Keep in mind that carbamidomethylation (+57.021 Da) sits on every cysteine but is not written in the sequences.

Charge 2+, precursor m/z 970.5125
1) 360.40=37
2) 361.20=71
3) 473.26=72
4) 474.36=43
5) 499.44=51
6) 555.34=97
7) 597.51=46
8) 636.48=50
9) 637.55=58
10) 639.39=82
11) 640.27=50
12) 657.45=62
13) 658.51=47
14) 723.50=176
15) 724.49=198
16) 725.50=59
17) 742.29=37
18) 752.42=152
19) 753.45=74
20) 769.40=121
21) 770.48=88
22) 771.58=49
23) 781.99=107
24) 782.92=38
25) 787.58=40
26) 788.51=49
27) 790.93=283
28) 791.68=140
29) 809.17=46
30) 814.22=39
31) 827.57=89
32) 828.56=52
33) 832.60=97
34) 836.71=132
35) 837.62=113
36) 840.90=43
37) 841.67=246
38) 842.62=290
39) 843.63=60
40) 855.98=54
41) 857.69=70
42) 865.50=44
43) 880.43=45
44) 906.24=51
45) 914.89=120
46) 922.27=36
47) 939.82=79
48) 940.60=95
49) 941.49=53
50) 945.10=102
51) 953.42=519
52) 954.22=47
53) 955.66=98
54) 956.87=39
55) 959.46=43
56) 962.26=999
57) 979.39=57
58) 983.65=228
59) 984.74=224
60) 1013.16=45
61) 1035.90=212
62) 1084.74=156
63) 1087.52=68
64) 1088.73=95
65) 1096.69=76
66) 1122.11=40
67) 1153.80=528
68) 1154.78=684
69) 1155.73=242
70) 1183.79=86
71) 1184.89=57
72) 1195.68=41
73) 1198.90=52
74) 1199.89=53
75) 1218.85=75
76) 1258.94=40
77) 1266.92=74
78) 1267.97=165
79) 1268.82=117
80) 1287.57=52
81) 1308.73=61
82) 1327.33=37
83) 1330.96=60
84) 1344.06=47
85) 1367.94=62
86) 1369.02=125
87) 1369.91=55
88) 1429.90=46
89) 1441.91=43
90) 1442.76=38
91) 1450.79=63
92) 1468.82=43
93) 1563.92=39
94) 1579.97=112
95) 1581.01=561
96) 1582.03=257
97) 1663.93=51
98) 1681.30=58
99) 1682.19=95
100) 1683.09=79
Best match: QMTPDTIGLFISYLVNK
Estimated confidence: near certain, 99%
Elemental formula: C89H142N20O26S
Calculated monoisotopic mass: 1939.0125 Da
Matched intensity: 27%
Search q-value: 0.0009
Observed mass: 1939.010 Da
Residues whose order the peaks leave open: Q1-T3, P4-D5, Y13-L14, V15-K17
What each peak is: 1581.01 -> b14, 1153.80 -> y10, 1582.03 -> b14+i, 983.65 -> y8, 723.50 -> y6, 836.71 -> y7, 769.40 -> b7-H2O, 1579.97 -> y14, 555.34 -> b5-H2O, 940.60 -> b9-NH3, 827.57 -> b8-NH3, 1096.69 -> y9, 1266.92 -> y11, 361.20 -> b3, 1450.79 -> b13-NH3, 1367.94 -> y12, 657.45 -> b6-NH3, 941.49 -> b9-NH3+i, 828.56 -> b8-NH3+i, 1663.93 -> y15-NH3, 636.48 -> y5, 787.58 -> b7, 1563.92 -> b14-NH3, 360.40 -> y3

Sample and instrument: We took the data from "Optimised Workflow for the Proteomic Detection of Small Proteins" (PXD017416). The specimen is from Bacillus subtilis subsp. subtilis str. 168. Experimental condition: strain: 168 trp+; material: cells; extract: trypsin digest; method: LTQ Orbitrap Elite, CID. The digest was prepared with trypsin. Fragmentation was carried out by CID. Fragment m/z values are accurate only to about 0.5.